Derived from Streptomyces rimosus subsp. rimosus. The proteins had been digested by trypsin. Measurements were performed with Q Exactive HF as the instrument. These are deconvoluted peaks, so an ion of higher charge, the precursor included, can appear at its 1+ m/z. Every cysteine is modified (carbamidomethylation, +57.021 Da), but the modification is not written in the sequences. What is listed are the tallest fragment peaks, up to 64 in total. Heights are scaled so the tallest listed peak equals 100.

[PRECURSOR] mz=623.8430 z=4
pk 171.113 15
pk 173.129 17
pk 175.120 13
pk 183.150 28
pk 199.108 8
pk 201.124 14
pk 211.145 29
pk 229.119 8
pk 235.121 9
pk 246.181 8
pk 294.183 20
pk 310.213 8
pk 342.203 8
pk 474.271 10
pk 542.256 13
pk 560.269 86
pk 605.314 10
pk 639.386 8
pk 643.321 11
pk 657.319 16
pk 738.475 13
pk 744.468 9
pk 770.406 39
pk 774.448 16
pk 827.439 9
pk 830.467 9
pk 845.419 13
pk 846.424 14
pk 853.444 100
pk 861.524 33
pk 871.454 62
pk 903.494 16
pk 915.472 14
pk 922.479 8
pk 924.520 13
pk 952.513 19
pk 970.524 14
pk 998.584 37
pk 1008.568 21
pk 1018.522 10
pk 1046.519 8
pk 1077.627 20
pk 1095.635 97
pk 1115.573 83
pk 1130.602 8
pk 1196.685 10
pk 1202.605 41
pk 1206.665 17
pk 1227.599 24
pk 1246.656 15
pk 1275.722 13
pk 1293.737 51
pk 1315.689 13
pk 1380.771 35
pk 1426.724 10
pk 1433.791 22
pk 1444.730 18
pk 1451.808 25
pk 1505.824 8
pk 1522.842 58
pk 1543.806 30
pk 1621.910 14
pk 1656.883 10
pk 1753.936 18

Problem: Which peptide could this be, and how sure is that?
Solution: {"KADSSAPLTVAASPTPHGAILNFVK": "99%"}

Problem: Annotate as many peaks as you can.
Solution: 171.113 = int VA | 173.129 = int TV-CO | 183.150 = int PL-CO | 199.108 = int PT | 201.124 = int TV | 211.145 = int PL | 235.121 = int PH | 246.181 = y2 | 474.271 = int LNFV | 542.256 = b6-H2O | 560.269 = b6 | 657.319 = b7 | 770.406 = b8 | 853.444 = b9-H2O | 861.524 = y8 | 871.454 = b9 | 952.513 = b10-H2O | 970.524 = b10 | 998.584 = y9 | 1095.635 = y10 | 1115.573 = b23-NH3(2+) | 1196.685 = y11 | 1275.722 = y12-H2O | 1293.737 = y12 | 1380.771 = y13 | 1433.791 = y14-H2O | 1451.808 = y14 | 1505.824 = y15-NH3 | 1522.842 = y15 | 1621.910 = y16

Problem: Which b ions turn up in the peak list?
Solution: b6, b7, b8, b9 and b10.

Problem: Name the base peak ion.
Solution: mz=853.444; ion=b9-H2O; description=the first 9 residues (KADSSAPLT), charge 1+ after loss of water

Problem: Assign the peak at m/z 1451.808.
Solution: mz=1451.808; ion=y14; description=the last 14 residues (ASPTPHGAILNFVK), charge 1+

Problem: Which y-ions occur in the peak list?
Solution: y2, y8, y9, y10, y11, y12, y13, y14, y15 and y16.